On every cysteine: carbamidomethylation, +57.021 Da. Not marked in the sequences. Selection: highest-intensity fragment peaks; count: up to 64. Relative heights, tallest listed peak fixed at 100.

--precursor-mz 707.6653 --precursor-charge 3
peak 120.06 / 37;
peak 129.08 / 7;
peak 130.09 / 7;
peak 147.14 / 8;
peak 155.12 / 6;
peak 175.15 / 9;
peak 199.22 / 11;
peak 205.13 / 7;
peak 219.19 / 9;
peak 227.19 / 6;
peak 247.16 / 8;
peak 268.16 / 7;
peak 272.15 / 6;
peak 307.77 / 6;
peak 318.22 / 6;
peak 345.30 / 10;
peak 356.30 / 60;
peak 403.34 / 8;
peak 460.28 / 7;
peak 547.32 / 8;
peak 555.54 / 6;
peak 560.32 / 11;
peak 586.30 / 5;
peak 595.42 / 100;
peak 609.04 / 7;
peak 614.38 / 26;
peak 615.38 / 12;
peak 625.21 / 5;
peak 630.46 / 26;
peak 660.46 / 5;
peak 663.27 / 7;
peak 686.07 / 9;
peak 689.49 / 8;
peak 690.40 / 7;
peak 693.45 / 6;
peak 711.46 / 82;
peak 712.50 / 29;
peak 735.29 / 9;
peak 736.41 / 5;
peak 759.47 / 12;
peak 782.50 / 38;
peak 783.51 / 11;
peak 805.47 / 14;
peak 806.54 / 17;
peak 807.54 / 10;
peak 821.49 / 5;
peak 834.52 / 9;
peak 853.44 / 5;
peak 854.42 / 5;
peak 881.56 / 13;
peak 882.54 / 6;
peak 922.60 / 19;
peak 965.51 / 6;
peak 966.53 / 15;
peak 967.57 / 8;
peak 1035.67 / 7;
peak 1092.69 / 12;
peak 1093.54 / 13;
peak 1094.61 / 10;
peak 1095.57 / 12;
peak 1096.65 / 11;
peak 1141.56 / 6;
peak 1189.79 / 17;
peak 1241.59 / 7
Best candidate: FVEDDEVSDGFVAPPGDAVR 0.99
Modifications: none
Chemical formula: C93H137N23O34
Calculated mass: 2119.9698 Da
Explained intensity: 48%
Bond coverage: 11 of 19
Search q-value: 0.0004
Source protein: Cytochrome c, putative (TGME49_229420, A0A125YS54)
Protein positions: 18-37
Species: Toxoplasma gondii
Observed mass: 2119.974 Da
Order not shown by the fragments: F1-V2, E3-E6, S8-G10, P15-G16, A18-V19
Ion assignments: 120.06: F immonium, 175.15: y1, 219.19: a2, 247.16: b2, 307.77: y6++, 345.30: y3, 356.30: y7++, 460.28: y4, 547.32: b10++, 614.38: y6, 615.38: y6 isotope, 693.45: y7-H2O, 711.46: y7, 712.50: y7 isotope, 735.29: b6, 736.41: b6 isotope, 782.50: y8, 783.51: y8 isotope, 834.52: b7, 881.56: y9, 882.54: y9 isotope, 1093.54: b10, 1094.61: b10 isotope

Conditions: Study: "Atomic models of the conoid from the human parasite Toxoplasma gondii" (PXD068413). Species sampled: Toxoplasma gondii. The proteins had been digested by trypsin. Run on Orbitrap Eclipse. Fragment masses are of low resolution, good to about 0.5 m/z.